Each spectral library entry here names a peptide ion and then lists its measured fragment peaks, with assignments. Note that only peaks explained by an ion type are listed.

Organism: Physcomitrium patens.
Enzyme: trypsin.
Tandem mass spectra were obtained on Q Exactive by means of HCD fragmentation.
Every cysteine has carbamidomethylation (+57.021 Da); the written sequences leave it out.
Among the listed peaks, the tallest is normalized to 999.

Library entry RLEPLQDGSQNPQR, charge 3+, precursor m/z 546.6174
101.071 845 immonium Q
175.120 985 y1
399.234 992 b3
400.230 999 y3
496.287 779 b4
609.371 796 b5
642.334 369 y5
901.411 558 y8
Match confidence: very high, 99%

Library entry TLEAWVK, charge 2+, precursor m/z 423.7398
129.102 98 y1-H2O
130.086 128 y1-NH3
147.113 122 y1
159.092 183 immonium W
187.144 999 a2
215.138 132 b2
246.180 82 y2
387.165 107 int EAW
503.296 83 y4
632.339 313 y5
Match confidence: high, 85%
Close rivals: TIAWLDK, very low, 10%

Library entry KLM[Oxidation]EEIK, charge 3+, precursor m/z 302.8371
102.055 378 immonium E
129.102 999 y1-H2O
130.087 484 y1-NH3
147.113 757 y1
195.116 181 b3++
225.162 160 b2-NH3
242.187 245 b2
260.197 373 y2
389.226 165 b3
Match confidence: high, 90%

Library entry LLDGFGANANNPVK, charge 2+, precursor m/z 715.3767
120.081 466 immonium F
129.103 110 y1-H2O
147.113 151 y1
199.181 999 a2
227.175 372 b2
320.125 232 int DGF
342.203 192 b3
343.234 324 y3
433.210 121 int LDGF
756.400 228 y7
827.439 248 y8
884.460 931 y9
1088.540 170 y11
1203.589 567 y12
Match confidence: very high, 99%

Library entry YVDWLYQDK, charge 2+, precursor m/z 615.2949
136.076 999 immonium Y
235.141 732 a2
292.129 87 int YQ
302.113 107 int DW
378.164 164 b3
415.198 139 int DWL
553.255 232 y4
666.343 117 y5
852.425 186 y6
967.451 304 y7
Match confidence: very high, 99%

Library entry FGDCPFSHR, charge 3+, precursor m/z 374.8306
110.072 38 immonium H
120.081 999 immonium F
133.043 184 immonium C(cam)
158.093 20 y1-NH3
173.055 37 int GD
175.119 176 y1
177.102 32 a2
225.098 21 int SH
276.065 17 int DC
312.176 38 y2
320.125 25 b3
322.168 80 y5++
333.087 24 int GDC
382.179 17 y3-NH3
393.671 24 y6-NH3++
399.210 125 y3
402.184 48 y6++
480.156 30 b4
546.276 71 y4
643.332 222 y5
Match confidence: very high, 99%